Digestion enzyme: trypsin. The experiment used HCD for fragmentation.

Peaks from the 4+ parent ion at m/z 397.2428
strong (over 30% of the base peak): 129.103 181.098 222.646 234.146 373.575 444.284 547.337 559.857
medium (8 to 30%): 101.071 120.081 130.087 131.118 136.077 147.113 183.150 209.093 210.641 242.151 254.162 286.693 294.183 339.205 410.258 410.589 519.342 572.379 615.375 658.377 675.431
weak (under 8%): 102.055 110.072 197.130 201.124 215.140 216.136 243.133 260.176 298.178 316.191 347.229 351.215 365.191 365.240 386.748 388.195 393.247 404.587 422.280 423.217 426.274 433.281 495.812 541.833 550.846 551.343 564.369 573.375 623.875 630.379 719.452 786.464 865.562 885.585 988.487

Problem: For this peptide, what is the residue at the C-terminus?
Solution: K, that is, lysine.

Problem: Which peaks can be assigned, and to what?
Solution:
y1: 147.11
y2: 234.15
y3: 347.23
y4: 444.28
y4++: 222.65
y5: 572.38
y5++: 286.69
y8: 865.56
y8++: 433.28
y10++: 559.86
y10+++: 373.58
y1-H2O: 129.10
y1-NH3: 130.09
y2-H2O: 216.14
y4-H2O: 426.27
y10-NH3++: 551.34
y11-NH3++: 615.38
b2-H2O: 209.09
a1: 102.06
int(PPV): 294.18
int(PLS): 298.18
int(PLQ): 339.21
int(PRP): 351.22
int(PPVK): 422.28
int(PRPPV): 547.34
int(PRPPVK): 675.43
imm(Q): 101.07

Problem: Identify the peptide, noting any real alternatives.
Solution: EPLQPRPPVKPLSK, confident

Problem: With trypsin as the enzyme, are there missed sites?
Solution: There are none.